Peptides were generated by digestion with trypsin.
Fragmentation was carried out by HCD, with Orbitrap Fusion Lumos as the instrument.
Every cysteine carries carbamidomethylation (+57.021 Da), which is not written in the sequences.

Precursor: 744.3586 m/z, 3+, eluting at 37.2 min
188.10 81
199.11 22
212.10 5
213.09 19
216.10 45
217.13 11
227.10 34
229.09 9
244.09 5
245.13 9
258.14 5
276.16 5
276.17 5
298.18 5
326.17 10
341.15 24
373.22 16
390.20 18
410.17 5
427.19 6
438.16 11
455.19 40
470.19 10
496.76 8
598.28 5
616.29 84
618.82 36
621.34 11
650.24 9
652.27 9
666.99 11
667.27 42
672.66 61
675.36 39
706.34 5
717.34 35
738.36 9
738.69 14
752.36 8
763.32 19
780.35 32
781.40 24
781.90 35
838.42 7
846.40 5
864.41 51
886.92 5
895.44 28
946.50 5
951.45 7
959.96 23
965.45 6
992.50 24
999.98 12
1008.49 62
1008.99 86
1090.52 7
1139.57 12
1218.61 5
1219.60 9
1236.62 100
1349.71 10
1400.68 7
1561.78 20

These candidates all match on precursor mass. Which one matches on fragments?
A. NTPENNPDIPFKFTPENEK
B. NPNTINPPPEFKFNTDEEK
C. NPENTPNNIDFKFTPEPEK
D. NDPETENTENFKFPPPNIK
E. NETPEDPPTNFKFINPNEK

NTPENNPDIPFKFTPENEK, listed as A.

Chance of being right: 99%
Interpreted peaks: a2 188.10, TP internal 199.11, NP internal 212.10, PD internal 213.09, b2 216.10, PF-CO internal 217.13, PE internal 227.10, NN internal 229.09, EN internal 244.09, PF internal 245.13, y2-H2O 258.14, y2 276.16, FK internal 276.17, PDI internal 326.17, PEN internal 341.15, PFK internal 373.22, y3 390.20, PENN internal 455.19, PENE internal 470.19, y8²⁺ 496.76, y5-H2O 598.28, y5 616.29, y10²⁺ 618.82, PFKFT internal 621.34, b6-H2O 652.27, PENNPD internal 667.27, y17³⁺ 672.66, y11²⁺ 675.36, y18³⁺ 706.34, y6 717.34, parent-H2O³⁺ 738.36, parent-NH3³⁺ 738.69, y13²⁺ 781.40, y13²⁺ iso1 781.90, y14²⁺ 838.42, y7-H2O 846.40, y7 864.41, y15-NH3²⁺ 886.92, y15²⁺ 895.44, y16-NH3²⁺ 951.45, y16²⁺ 959.96, y8 992.50, y17-NH3²⁺ 999.98, y17²⁺ 1008.49, y17²⁺ iso1 1008.99, y9 1139.57, y10-H2O 1218.61, y10-NH3 1219.60, y10 1236.62, y11 1349.71, y13 1561.78